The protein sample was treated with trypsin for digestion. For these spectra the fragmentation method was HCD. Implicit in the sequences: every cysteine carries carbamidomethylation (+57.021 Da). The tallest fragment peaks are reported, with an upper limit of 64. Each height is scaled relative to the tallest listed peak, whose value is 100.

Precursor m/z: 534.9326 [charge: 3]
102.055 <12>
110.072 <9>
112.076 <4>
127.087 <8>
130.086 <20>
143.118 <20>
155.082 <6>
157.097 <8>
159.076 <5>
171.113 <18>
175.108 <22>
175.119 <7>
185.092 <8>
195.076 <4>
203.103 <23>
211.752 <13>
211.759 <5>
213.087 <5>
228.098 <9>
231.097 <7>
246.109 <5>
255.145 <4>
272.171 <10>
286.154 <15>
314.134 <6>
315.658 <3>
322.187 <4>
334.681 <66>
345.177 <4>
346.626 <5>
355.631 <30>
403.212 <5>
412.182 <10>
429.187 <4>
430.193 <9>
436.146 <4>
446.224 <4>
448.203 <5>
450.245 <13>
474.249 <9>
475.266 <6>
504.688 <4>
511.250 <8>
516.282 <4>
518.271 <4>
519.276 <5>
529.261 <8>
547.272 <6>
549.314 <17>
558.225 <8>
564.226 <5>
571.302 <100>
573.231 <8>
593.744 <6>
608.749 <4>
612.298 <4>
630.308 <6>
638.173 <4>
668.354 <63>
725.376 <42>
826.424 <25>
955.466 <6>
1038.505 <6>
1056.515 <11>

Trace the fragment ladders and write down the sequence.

Precursor m/z = 534.9326, charge = 3+, neutral mass = 1601.776 Da.

For the y series, read from the C-terminus and start from water plus a proton (19.018):
y1 175.119: +156.101 = R
y2 272.171: +97.052 = P
y3 403.212: +131.041 = M
y4 474.249: +71.037 = A
y5 571.302: +97.053 = P
y6 668.354: +97.052 = P
y7 725.376: +57.022 = G
y8 826.424: +101.048 = T
y9 955.466: +129.042 = E
y10 1056.515: +101.049 = T
Beyond the last y ion, up to the whole peptide (MH+): 546.27 = a gap, left open

In the b series, reading runs from the N-terminus and begins at a proton (1.007):
b2 203.103: +202.096 = a gap that may be A + M, or T + T (this step gives no order)
b(n) 448.203: +245.100 = a gap that may be M + N (this step gives no order)
b(n) 547.272: +99.069 = V

Result: [202.096 Da][245.100 Da]VTETGPPAMPR, incomplete where a mass is shown.

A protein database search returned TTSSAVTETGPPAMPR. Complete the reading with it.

202.096 = TT (calculated 202.095)
245.100 = SSA (calculated 245.101)
Its calculated mass is 1601.772 Da, and the precursor gives 1601.776.

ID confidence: 99%
Matched peaks:
102.055  immonium E
127.087  int GP-CO
143.118  int AV-CO
155.082  int GP
159.076  int SA
171.113  int AV
175.108  a2
175.119  y1
185.092  b2-H2O
203.103  b2
213.087  int TE-H2O
228.098  int SSA-H2O
231.097  int TE
246.109  int SSA
255.145  y2-NH3
272.171  y2
286.154  y5 2+
334.681  y6 2+
345.177  int SSAV
403.212  y3
430.193  b5-H2O
448.203  b5
474.249  y4
519.276  a6
547.272  b6
571.302  y5
630.308  b7-H2O
668.354  y6
725.376  y7
826.424  y8
955.466  y9
1038.505  y10-H2O
1056.515  y10